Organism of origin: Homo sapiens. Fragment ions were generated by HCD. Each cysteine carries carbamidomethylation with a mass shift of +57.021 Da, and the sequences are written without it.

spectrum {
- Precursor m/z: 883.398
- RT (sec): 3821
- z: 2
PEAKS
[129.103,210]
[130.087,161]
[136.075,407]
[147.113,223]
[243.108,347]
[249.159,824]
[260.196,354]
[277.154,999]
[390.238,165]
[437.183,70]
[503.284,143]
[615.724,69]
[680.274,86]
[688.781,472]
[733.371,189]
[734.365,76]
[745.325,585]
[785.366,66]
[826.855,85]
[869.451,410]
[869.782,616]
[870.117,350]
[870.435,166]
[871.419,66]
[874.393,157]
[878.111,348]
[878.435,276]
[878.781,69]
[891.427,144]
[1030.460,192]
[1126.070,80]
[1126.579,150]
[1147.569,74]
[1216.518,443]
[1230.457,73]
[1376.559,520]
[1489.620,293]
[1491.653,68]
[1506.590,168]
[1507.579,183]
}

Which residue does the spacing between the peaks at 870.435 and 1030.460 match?
Difference 160.025, in line with cysteine (C) with carbamidomethylation (residue mass 160.031).

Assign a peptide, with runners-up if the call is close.
IYICGECHTENEIK, probability 99%

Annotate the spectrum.
y1-H2O = 129.103, y1-NH3 = 130.087, imm(Y) = 136.075, y1 = 147.113, a2 = 249.159, y2 = 260.196, b2 = 277.154, b3 = 390.238, YIC internal = 437.183, y4 = 503.284, b11-H2O++ = 680.274, y11++ = 688.781, y6 = 733.371, y12++ = 745.325, y13++ = 826.855, y7 = 870.435, precursor-H2O++ = 874.393, y8 = 1030.460, y10 = 1216.518, y11 = 1376.559, y12 = 1489.620, b12 = 1506.590

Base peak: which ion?
The identity of the m/z 277.154 peak is b2: the first 2 residues (IY), charge 1+.

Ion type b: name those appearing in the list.
b2, b3 and b12.